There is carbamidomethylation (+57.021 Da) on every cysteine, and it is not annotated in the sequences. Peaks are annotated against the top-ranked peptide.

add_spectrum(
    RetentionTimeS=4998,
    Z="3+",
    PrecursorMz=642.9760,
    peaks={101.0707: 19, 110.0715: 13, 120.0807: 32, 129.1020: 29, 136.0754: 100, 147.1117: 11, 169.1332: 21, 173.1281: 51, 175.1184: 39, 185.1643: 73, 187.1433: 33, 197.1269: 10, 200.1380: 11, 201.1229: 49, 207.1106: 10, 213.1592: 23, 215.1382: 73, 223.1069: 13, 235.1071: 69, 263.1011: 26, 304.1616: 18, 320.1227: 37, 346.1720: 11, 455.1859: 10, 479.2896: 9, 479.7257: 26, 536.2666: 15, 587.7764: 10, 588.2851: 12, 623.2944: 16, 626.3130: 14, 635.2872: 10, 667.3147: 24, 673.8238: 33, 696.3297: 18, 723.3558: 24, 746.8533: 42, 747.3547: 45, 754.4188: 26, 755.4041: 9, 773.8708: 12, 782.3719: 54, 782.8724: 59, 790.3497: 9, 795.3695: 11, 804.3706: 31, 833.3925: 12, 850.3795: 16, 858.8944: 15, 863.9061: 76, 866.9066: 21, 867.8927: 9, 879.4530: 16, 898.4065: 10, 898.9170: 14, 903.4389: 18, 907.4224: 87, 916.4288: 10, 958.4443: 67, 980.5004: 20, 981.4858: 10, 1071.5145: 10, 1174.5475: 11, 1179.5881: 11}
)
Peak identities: 136.0754 immonium Y, 173.1281 a_2, 175.1184 y_1, 201.1229 b_2, 346.1720 y_5++, 536.2666 b_5, 588.2851 y_9++, 623.2944 b_6, 696.3297 y_11++, 746.8533 y_12++, 747.3547 y_12++ iso1, 773.8708 y_13-NH3++, 782.3719 y_13++, 782.8724 y_13++ iso1, 863.9061 y_14++, 867.8927 b_15-H2O++, 898.4065 y_15-H2O++, 898.9170 y_15-NH3++, 907.4224 y_15++, 916.4288 y_7-NH3
Peptide: ISYATSEELLEEACRR
Match confidence: 99%
Other candidates: none in contention
Mods: only the fixed ones | Calculated mass: 1925.9153 Da | Precursor mass error: -4.7 ppm | Share of listed intensity explained: 42% | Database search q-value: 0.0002 | Residues whose order the peaks leave open: E8-E11, E12-R15
Probable second peptide in the scan: DFGYVTAGDVVHGQYGSR [z=3] - 263.1011 b_2, 320.1227 b_3, 667.3147 y_6, 804.3706 y_7, 903.4389 y_8, 1174.5475 y_11

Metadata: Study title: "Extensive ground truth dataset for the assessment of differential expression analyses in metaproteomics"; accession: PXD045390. Protease: trypsin. MS2 spectra: HCD, acquired on Orbitrap Exploris 480.